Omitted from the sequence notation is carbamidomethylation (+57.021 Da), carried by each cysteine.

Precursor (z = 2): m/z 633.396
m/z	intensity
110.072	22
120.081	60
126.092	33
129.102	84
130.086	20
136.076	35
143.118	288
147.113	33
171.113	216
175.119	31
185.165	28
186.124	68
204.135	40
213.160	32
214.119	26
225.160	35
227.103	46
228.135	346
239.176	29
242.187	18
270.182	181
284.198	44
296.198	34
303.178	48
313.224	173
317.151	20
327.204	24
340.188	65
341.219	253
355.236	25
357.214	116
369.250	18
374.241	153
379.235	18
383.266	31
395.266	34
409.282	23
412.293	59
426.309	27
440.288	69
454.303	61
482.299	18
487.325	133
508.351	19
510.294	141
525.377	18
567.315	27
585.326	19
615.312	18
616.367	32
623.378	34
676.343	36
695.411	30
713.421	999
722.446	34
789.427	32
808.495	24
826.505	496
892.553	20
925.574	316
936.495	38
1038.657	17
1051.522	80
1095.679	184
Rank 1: unassigned
Neutral mass: 1264.777 Da

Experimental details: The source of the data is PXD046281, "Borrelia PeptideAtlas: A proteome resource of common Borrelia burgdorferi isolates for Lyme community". The sample was taken from Borreliella burgdorferi.